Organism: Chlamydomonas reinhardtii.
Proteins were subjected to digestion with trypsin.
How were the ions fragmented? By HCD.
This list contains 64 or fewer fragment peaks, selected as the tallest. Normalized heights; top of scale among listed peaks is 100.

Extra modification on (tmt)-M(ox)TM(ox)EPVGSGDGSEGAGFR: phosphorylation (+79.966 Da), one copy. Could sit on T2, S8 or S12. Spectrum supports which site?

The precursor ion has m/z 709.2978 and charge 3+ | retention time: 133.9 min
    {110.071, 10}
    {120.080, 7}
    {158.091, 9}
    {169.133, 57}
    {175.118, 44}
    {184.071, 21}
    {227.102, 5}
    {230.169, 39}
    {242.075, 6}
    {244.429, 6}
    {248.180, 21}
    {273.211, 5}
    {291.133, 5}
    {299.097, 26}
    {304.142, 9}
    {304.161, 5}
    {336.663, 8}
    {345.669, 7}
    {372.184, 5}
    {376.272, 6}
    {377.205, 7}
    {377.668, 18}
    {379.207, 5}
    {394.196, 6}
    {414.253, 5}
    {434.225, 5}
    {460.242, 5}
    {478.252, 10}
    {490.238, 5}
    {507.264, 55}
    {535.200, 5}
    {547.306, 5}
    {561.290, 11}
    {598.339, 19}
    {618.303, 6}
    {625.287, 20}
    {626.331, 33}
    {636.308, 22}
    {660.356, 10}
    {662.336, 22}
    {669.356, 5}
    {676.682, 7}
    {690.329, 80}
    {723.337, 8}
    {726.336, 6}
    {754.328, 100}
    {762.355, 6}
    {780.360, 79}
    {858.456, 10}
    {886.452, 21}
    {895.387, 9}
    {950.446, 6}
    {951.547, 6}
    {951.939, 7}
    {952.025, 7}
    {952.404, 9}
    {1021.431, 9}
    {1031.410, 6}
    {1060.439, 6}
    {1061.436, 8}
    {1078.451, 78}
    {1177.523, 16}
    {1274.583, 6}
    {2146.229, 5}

The site turns out to be S8: (tmt)-M(ox)TM(ox)EPVGS(ph)GDGSEGAGFR. The site that agrees with y8 at 780.360, y9 at 895.387 and y10 at 952.404 is S8 and not S12. The modification must be on S8, not on T2, to fit b2 at 478.252, b3 at 625.287 and b4 at 754.328.

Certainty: 0.99
Peak identities:
* 175.118 = y1
* 379.207 = y3
* 507.264 = y5
* 636.308 = y6
* 723.337 = y7
* 780.360 = y8
* 895.387 = y9
* 952.404 = y10
* 377.205 = b1
* 478.252 = b2
* 625.287 = b3
* 754.328 = b4
* 950.446 = b6
* 158.091 = y1-NH3
* 490.238 = y5-NH3
* 618.303 = y6-H2O
* 762.355 = y8-H2O
* 1021.431 = y11-H3PO4
* 1078.451 = y12-H3PO4
* 1177.523 = y13-H3PO4
* 1274.583 = y14-H3PO4
* 414.253 = b2-CH4SO
* 460.242 = b2-H2O
* 561.290 = b3-CH4SO
* 690.329 = b4-CH4SO
* 886.452 = b6-CH4SO
* 726.336 = a4
* 227.102 = internal EP
* 120.080 = imm(F)
* 230.169 = intact tag